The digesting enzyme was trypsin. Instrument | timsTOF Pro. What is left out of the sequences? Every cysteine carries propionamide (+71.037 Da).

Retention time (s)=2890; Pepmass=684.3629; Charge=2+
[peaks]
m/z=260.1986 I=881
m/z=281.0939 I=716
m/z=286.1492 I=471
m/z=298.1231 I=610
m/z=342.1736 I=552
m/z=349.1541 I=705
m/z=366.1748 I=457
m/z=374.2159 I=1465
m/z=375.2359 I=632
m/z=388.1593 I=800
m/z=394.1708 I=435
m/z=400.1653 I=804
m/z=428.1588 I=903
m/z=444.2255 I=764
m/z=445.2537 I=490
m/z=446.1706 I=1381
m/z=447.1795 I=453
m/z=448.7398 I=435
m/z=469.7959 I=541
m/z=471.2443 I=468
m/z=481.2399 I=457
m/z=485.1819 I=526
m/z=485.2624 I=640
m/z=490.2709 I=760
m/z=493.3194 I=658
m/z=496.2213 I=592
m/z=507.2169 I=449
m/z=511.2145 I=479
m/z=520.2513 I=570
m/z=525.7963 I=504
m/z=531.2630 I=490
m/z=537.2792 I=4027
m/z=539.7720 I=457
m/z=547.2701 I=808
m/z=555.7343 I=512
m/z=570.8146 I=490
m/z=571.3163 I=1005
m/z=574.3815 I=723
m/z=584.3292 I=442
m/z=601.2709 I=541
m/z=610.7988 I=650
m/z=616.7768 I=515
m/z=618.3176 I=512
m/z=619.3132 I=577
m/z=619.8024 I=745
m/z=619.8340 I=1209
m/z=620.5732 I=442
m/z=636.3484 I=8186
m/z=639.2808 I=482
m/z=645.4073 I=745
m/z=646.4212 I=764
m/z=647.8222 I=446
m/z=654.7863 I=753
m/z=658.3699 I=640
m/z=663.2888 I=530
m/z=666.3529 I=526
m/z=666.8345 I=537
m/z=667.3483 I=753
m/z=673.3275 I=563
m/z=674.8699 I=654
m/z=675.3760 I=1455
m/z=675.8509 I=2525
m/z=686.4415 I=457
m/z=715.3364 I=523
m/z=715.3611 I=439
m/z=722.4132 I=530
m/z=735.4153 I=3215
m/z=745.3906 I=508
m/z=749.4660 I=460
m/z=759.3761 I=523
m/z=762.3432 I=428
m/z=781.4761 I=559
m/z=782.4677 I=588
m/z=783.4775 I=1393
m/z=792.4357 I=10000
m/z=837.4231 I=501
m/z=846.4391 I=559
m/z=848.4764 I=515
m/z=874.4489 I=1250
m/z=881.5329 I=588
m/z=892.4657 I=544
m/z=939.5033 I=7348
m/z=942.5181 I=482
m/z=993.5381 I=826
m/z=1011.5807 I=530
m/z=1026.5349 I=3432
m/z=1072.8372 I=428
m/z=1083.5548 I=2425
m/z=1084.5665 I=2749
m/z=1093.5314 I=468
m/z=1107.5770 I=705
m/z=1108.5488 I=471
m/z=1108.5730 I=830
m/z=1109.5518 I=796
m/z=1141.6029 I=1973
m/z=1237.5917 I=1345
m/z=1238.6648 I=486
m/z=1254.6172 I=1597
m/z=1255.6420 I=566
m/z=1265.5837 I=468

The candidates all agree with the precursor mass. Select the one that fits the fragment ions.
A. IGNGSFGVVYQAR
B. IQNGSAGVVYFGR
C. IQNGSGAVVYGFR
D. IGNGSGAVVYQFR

(A)

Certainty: very strong
Assigned peaks:
b4 342.1736
y3 374.2159
y4-NH3 520.2513
y4 537.2792
y5-NH3 619.3132
y5 636.3484
parent-NH3 2+ 675.8509
b8-NH3 715.3364
y6 735.4153
y7 792.4357
y8 939.5033
y9 1026.5349
y10 1083.5548
y10 13C 1084.5665
y12-NH3 1237.5917
y12 1254.6172